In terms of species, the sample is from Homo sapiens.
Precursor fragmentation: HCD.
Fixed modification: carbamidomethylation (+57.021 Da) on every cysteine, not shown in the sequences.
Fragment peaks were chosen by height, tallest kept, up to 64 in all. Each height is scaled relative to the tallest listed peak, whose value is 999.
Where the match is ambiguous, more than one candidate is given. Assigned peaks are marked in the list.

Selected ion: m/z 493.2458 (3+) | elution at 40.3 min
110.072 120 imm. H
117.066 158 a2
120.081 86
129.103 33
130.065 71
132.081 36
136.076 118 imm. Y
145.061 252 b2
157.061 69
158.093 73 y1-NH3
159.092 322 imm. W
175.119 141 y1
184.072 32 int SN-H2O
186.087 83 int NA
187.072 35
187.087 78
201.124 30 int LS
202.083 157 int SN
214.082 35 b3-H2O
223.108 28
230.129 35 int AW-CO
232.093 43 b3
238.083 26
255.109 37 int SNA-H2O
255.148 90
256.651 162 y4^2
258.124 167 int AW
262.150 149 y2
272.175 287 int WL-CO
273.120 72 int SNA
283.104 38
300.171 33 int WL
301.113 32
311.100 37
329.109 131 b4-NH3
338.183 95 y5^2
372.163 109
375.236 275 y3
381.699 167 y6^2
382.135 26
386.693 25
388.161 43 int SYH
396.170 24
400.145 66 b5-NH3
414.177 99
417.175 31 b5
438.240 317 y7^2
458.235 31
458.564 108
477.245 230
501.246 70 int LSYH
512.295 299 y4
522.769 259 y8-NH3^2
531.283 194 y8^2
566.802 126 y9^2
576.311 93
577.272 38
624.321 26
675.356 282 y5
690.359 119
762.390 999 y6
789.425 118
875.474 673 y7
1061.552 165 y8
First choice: SGSNAWLSYHISR
Probability correct: 0.99
Close rivals: none
Calculated mass: 1476.7110 Da; Share of listed intensity explained: 80%; Cleavages seen: 11 of 12; Protein's organism: Homo sapiens